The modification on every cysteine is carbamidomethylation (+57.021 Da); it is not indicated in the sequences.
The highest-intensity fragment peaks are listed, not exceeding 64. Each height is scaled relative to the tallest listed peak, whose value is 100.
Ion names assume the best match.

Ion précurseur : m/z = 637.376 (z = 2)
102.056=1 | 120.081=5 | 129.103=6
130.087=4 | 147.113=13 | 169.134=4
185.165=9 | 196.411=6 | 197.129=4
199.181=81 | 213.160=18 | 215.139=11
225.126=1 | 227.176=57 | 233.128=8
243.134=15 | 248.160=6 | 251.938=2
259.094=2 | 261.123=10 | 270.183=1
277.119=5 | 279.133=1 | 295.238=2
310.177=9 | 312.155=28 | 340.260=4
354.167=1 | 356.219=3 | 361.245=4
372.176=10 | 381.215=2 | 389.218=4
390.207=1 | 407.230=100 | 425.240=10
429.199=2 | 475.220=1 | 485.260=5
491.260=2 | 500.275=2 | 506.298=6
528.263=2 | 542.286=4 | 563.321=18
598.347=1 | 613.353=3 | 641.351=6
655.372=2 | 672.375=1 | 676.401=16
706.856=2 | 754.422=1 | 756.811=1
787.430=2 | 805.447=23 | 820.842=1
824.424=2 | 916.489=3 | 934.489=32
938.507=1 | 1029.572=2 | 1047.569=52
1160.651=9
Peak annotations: imm. E = 102.06 | y1-H2O = 129.10 | y1-NH3 = 130.09 | y1 = 147.11 | internal VP-CO = 169.13 | internal VP = 197.13 | a2 = 199.18 | internal LE-CO = 215.14 | b2 = 227.18 | internal PY-CO = 233.13 | internal LE = 243.13 | internal EE = 259.09 | internal PY = 261.12 | internal LGV = 270.18 | y2 = 310.18 | b3 = 340.26 | internal LEE-H2O = 354.17 | internal LLE = 356.22 | internal LEE = 372.18 | y3-H2O = 389.22 | y3-NH3 = 390.21 | y3 = 407.23 | internal EELG = 429.20 | internal LLEE = 485.26 | y4 = 506.30 | y5 = 563.32 | b5 = 598.35 | y6 = 676.40 | y7-H2O = 787.43 | y7 = 805.45 | y8 = 934.49 | y9-H2O = 1029.57 | y9 = 1047.57 | y10 = 1160.65
Assignment: ILLEELGVPYK - high, 99%
Mods: none
Matched intensity: 79%
Cleavages seen: 10 of 10
From protein: Glutathione S-transferase (SMACR_04477, A0A8S9A1Q6)
Location: 23-33
Specificity: one end was not made by the enzyme

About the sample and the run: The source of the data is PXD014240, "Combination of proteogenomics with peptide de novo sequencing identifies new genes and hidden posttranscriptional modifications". The sample is from Sordaria macrospora. Sample details: strain: R19027 (wild type); genotype: wild type; genome: PRJNA391581; material: mycelium; time: 7 days; medium: BMM liquid medium; method: trypsin digestion, pH 8. Digest: trypsin.